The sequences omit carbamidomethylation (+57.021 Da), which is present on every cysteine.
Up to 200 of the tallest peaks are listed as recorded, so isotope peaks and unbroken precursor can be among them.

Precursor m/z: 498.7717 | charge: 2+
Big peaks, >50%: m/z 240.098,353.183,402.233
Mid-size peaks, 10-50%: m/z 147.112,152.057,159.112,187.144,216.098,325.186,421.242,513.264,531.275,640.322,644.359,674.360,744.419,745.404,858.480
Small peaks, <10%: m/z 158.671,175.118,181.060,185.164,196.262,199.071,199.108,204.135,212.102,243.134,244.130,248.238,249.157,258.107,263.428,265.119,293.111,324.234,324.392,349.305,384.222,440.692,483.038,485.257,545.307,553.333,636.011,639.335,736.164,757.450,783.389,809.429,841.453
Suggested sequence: (pyro)-QQLLEPTGK (99%)
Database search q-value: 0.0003; Source protein: Uncharacterized GTP-binding protein C02F5.3 (C02F5.3, P34280); Precursor neutral mass: 995.529 Da
What each peak is: 147.112 y1; 204.135 y2; 402.233 y4; 531.275 y5; 644.359 y6; 757.450 y7; 240.098 b2; 353.183 b3; 384.222 y4-H2O; 513.264 y5-H2O; 212.102 a2; 325.186 a3; 199.108 PT internal; 243.134 LE internal

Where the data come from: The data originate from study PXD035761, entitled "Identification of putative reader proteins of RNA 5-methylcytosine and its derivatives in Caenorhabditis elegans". Organism(s): Caenorhabditis elegans. Experimental condition: material: whole worm lysate, RNA bait pulldown; time: gravid adult; medium: NGM plates with E. coli HB101. Enzyme: trypsin. Source instrument: Q Exactive. Peaks come from MaxQuant's processed lists, in which most multiply charged fragments are given as 1+.